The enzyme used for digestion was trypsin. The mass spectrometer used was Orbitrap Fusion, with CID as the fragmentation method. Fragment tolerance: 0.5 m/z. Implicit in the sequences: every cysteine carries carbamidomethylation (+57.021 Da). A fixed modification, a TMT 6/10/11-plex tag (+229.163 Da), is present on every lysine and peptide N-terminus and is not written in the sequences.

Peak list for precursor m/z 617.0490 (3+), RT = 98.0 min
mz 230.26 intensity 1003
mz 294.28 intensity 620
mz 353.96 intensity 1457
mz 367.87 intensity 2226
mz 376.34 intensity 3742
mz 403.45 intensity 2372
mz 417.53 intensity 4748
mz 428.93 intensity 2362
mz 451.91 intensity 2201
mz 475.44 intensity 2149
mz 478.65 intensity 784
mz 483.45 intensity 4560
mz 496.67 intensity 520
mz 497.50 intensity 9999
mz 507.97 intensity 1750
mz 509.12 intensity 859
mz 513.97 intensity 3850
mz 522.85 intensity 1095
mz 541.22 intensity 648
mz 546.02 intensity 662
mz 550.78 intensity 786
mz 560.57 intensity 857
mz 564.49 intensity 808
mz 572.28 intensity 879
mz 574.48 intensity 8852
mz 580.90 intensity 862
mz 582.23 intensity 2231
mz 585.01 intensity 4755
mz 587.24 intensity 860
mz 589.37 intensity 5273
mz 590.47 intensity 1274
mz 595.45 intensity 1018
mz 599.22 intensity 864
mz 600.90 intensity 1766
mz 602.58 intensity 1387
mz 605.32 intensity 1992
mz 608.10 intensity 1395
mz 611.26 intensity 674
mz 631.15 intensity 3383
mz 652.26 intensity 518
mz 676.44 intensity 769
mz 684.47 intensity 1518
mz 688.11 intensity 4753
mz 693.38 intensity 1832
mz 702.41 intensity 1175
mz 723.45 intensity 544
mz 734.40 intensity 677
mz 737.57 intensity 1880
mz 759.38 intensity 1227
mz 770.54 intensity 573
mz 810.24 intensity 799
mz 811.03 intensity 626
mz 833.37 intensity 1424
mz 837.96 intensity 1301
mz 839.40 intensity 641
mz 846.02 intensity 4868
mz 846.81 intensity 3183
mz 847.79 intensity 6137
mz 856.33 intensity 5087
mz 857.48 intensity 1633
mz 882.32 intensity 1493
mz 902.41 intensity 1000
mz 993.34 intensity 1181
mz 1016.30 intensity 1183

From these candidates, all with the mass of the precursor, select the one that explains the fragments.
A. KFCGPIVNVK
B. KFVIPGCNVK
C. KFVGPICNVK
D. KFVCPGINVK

D; KFVCPGINVK.

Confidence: firm, 99%
Labelled peaks: b1^2+ (294.28), b2^2+ (367.87), y1 (376.34), b3^2+ (417.53), y6^2+ (428.93), y2 (475.44), b4^2+ (497.50), b5^2+ (546.02), b6^2+ (574.48), y3 (589.37), y3 isotope (590.47), prec-H2O^3+ (611.26), b7^2+ (631.15), y4-H2O (684.47), b8^2+ (688.11), y4 (702.41), b2 (734.40), b9^2+ (737.57), y5 (759.38), y6 (856.33), y6 isotope (857.48)